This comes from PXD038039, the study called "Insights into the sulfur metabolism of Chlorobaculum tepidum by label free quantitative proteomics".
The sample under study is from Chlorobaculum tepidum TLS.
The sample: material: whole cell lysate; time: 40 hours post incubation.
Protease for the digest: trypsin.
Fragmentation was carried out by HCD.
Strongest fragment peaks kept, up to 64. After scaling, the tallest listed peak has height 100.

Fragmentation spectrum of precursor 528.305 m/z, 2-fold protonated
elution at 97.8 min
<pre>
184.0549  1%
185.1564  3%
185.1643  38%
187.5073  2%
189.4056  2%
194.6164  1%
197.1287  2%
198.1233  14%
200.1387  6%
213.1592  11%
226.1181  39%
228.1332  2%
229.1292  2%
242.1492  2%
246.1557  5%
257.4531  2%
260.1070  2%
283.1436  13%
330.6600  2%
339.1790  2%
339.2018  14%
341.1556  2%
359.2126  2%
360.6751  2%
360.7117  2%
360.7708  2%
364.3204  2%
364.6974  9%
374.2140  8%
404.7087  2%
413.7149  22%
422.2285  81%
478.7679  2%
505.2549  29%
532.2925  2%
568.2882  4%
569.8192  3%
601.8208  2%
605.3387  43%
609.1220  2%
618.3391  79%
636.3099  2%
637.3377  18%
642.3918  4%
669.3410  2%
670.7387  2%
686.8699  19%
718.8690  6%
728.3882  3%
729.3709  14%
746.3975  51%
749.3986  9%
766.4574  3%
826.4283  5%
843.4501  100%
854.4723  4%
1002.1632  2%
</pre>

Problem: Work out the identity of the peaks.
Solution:
246.1557 → y2+ +AR
374.2140 → y3+ +Q
505.2549 → y4+ +M
618.3391 → y5+ +L
746.3975 → y6+ +Q
843.4501 → y7+ +P
422.2285 → y7++
478.7679 → y8++ +L
213.1592 → b2+ +VL
229.1292 → y2-NH3+
729.3709 → y6-NH3+
826.4283 → y7-NH3+
413.7149 → y7-NH3++
185.1643 → a2+
198.1233 → internal PQ-CO
226.1181 → internal PQ
242.1492 → internal QL
260.1070 → internal MQ
339.2018 → internal LPQ
669.3410 → internal PQLMQA

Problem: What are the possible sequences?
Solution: VLPQLMQAR (0.99)